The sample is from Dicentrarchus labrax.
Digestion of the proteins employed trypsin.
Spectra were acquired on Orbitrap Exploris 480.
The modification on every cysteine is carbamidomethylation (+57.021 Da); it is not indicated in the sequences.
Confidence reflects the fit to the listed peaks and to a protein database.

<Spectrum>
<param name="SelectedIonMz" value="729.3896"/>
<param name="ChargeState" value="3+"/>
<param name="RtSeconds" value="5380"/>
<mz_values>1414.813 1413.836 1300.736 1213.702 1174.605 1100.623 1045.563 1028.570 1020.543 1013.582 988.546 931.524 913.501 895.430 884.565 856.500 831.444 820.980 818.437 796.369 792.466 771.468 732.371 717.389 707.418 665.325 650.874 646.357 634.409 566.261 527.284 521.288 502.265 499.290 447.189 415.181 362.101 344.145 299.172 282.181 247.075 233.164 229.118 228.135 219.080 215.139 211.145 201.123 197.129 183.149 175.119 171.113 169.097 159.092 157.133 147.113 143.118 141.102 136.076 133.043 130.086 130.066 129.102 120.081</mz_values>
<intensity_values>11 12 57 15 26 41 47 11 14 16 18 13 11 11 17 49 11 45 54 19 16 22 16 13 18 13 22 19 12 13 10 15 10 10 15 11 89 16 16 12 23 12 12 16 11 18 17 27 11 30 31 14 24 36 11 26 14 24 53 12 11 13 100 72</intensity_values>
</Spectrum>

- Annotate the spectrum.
  120.081 (Imm-F), 175.119 (y1+), 219.080 (a2+), 228.135 (int GGL), 247.075 (b2+), 282.181 (y4++), 299.172 (int LAGG), 344.145 (int DDL), 362.101 (b3+), 415.181 (int DDLA), 634.409 (y5+), 650.874 (y11++), 707.418 (y12++), 771.468 (y6+), 792.466 (y14++), 820.980 (y15++), 856.500 (y16++), 1013.582 (y8+), 1100.623 (y9+), 1213.702 (y10+), 1300.736 (y11+), 1413.836 (y12+)

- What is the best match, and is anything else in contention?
  - MDDLAGGLISLSELHAFKLR (confident)